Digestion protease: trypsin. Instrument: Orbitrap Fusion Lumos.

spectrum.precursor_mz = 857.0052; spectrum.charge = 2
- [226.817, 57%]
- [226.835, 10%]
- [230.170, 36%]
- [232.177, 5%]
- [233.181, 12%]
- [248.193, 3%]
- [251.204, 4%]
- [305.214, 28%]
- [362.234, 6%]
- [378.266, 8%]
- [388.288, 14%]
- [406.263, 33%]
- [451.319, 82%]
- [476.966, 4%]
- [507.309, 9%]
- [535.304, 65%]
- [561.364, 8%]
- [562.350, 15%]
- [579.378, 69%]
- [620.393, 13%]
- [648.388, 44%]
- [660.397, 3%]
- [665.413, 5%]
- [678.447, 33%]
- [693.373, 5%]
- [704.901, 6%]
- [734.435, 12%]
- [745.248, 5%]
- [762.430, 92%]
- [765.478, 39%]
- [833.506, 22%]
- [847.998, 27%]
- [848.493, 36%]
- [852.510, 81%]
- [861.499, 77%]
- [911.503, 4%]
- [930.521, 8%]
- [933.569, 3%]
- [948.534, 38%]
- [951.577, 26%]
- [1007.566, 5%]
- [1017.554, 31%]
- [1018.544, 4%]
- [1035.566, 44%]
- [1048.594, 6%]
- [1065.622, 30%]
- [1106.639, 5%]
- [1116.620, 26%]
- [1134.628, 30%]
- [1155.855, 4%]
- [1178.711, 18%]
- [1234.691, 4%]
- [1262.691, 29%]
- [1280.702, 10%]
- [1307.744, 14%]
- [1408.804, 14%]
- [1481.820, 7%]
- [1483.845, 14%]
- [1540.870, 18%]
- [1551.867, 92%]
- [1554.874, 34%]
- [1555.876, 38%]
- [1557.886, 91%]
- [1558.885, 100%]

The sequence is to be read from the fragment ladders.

The precursor ion (m/z 857.0052, charge 2+) has a neutral mass of 1711.996 Da.

y ions: C-terminus first, starting mass water plus a proton (19.018):
y1 451.319: +432.301 = K(+304.21)
y2 579.378: +128.059 = Q
y3 678.447: +99.069 = V
y4 765.478: +87.031 = S
y5 852.510: +87.032 = S
y6 951.577: +99.067 = V
y7 1065.622: +114.045 = N
y8 1178.711: +113.089 = L/I
y9 1307.744: +129.033 = E
Subtracting the last y ion from MH+: 405.26 = T with the terminal +304.21

Start at 1.007 (a proton) and follow the b series from the N-terminus:
b1 406.263: +405.256 = T with the terminal +304.21
b2 535.304: +129.041 = E
b3 648.388: +113.084 = L/I
b4 762.430: +114.042 = N
b5 861.499: +99.069 = V
b6 948.534: +87.035 = S
b7 1035.566: +87.032 = S
b8 1134.628: +99.062 = V
b9 1262.691: +128.063 = Q
Delta (MH+ - H2O - last b): 432.30 = K(+304.21)

With a calculated mass of 1711.997 Da, (+304.21)-TELNVSSVQK(+304.21) is the matched peptide. The ladders do not distinguish L from I.

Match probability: 0.99
Assigned peaks:
305.214	intact tag
378.266	a1
406.263	b1
451.319	y1
507.309	a2
535.304	b2
561.364	y2-18
562.350	y2-17
579.378	y2
620.393	a3
648.388	b3
678.447	y3
734.435	a4
762.430	b4
765.478	y4
833.506	a5
847.998	p-18(2+)
848.493	p-17(2+)
852.510	y5
861.499	b5
930.521	b6-18
933.569	y6-18
948.534	b6
951.577	y6
1007.566	a7
1017.554	b7-18
1018.544	b7-17
1035.566	b7
1048.594	y7-17
1065.622	y7
1106.639	a8
1116.620	b8-18
1134.628	b8
1178.711	y8
1234.691	a9
1262.691	b9
1307.744	y9